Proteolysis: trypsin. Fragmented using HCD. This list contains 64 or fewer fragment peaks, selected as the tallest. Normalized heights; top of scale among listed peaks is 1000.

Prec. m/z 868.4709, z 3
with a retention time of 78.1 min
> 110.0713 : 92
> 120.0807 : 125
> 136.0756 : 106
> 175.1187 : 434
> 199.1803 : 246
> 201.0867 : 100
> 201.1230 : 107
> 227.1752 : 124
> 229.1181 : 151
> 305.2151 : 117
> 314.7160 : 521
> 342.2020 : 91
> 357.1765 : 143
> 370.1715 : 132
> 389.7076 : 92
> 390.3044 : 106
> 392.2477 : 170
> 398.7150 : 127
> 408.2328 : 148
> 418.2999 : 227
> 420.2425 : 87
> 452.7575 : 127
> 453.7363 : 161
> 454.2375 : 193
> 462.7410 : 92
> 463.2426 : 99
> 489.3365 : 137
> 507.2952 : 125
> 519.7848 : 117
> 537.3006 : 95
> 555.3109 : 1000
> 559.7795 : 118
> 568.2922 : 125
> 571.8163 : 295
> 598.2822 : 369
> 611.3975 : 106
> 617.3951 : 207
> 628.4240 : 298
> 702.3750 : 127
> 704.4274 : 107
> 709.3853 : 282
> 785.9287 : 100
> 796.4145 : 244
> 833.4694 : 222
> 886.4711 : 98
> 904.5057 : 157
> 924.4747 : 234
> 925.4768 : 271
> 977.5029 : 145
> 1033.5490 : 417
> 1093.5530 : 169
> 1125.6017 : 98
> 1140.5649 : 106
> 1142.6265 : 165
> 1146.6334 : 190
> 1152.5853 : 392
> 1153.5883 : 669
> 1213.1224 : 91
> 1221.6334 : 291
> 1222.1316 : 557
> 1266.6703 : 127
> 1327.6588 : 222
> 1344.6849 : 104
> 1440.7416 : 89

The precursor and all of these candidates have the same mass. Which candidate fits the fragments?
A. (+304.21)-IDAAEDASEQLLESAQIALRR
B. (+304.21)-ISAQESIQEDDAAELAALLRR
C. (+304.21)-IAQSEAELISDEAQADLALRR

Which one? C, (+304.21)-IAQSEAELISDEAQADLALRR. The counts of b and y ions that match are 5 for A, 7 for B and 17 for C.

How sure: 99%
Fragment annotation:
mz,ion
175.1187,y(1)
305.2151,intact tag
314.7160,y(5)^2
390.3044,a(1)
418.2999,b(1)
489.3365,b(2)
507.2952,y(9)^2
571.8163,y(10)^2
611.3975,y(5)-NH3
617.3951,b(3)
628.4240,y(5)
704.4274,b(4)
785.9287,y(14)^2
833.4694,b(5)
904.5057,b(6)
1033.5490,b(7)
1093.5530,y(20)^2
1125.6017,y(10)-NH3
1142.6265,y(10)
1146.6334,b(8)
1327.6588,y(12)-NH3
1344.6849,y(12)
1440.7416,y(13)-NH3